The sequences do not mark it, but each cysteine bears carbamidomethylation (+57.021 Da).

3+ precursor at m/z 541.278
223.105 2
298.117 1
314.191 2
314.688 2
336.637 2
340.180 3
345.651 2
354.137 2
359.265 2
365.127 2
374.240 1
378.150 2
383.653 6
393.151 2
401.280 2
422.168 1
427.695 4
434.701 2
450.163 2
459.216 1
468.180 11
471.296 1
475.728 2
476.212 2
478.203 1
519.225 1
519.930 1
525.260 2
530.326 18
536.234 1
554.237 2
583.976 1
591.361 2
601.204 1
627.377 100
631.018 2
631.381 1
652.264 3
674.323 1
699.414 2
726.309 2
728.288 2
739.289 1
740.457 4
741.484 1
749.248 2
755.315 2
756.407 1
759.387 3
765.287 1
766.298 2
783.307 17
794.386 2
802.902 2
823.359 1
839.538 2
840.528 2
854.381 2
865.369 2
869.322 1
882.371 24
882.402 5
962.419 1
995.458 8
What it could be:
- NDTHPSMVIPELIR	0.99
Modified residues: none
Elemental formula: C70H116N20O22S
Calculated mass: 1620.8294 Da
Cleavages seen: 7 of 13
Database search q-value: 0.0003
Precursor neutral mass: 1620.812 Da
Cleavage: one end was not made by the enzyme
Order not shown by the fragments: N1-H4, P5-S6, L12-R14
Ions assigned: y3 at 401.280; y4 at 530.326; y5 at 627.377; y5²⁺ at 314.191; y6 at 740.457; y7 at 839.538; b4 at 468.180; b6 at 652.264; b7 at 783.307; b8 at 882.371; b9 at 995.458; b4-H2O at 450.163; b7-H2O at 765.287; a8 at 854.381; internal-DTH at 354.137

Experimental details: The sample was digested using trypsin.